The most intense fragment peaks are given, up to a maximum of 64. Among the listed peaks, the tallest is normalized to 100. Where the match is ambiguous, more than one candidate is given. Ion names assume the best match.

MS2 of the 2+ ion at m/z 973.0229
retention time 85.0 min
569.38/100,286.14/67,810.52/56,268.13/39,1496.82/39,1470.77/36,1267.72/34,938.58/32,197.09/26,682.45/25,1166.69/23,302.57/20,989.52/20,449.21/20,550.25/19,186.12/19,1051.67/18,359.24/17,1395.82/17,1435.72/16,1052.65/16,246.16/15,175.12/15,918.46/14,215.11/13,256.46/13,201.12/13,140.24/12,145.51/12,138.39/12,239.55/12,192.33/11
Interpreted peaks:
569.38	y5
286.14	b3
810.52	y8
268.13	b3-H2O
1496.82	y14
1267.72	y12
938.58	y9
197.09	b2-H2O
682.45	y6
1166.69	y11
449.21	b4
550.25	b5
1051.67	y10
359.24	y3
246.16	y2
175.12	y1
215.11	b2
Rank 1: [+42.0106]-ATAYTQTDLQGALPLIAR - near certain
Modifications: acetylation on the N-terminus
Formula: C86H141N23O28
Share of listed intensity explained: 70%
Backbone bonds with an ion: 14 of 17
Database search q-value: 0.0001
Source protein: Phosphoribosylaminoimidazole-succinocarboxamide synthase (ASPBRDRAFT_265564, A0A1L9V399)
Location: 2-19
Organism: Aspergillus brasiliensis

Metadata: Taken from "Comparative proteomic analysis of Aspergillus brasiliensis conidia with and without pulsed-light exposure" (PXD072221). The analysed material came from Aspergillus brasiliensis CBS 101740. The sample: strain: CBS 101740; material: conidia; treatment: pulsed light; dose: 1.24 J/cm2. Protein cleavage by trypsin. Instrument used: Q Exactive HF.